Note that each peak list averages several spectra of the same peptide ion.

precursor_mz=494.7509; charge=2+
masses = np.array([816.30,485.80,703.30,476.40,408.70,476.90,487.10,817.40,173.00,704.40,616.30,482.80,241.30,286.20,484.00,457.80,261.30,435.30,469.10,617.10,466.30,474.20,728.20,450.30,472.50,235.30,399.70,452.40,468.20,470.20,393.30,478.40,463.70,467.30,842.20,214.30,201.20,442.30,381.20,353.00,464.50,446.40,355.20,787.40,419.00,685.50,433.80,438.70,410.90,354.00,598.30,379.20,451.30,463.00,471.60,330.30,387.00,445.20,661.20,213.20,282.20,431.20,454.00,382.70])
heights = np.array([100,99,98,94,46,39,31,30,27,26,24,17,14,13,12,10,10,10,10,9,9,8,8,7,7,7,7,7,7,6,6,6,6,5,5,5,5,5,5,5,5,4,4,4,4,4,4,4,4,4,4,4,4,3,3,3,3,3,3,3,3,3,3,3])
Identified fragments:
mz,ion
261.30,y2
487.10,y4
616.30,y5
703.30,y6
816.30,y7
408.70,y7²⁺
173.00,b2
286.20,b3
728.20,b7
842.20,b8
469.10,y4-H2O
598.30,y5-H2O
435.30,y8-H2O²⁺
355.20,b4-H2O
474.20,a5
485.80,precursor-H2O²⁺
704.40,y6 isotope
817.40,y7 isotope
Proposed peptides:
  TALSEPENK - secure
PTMs: none
Formula: C41H69N11O17
Calculated monoisotopic mass: 987.4873 Da
Share of listed intensity explained: 59%
Protein match: Nucleoporin nup60 (nup60, O74500)
Protein positions: 438-446
Taxon: Schizosaccharomyces pombe

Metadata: The sample was prepared from Schizosaccharomyces pombe. The method of fragmentation was CID. Fragment masses are of low resolution, good to about 0.5 m/z.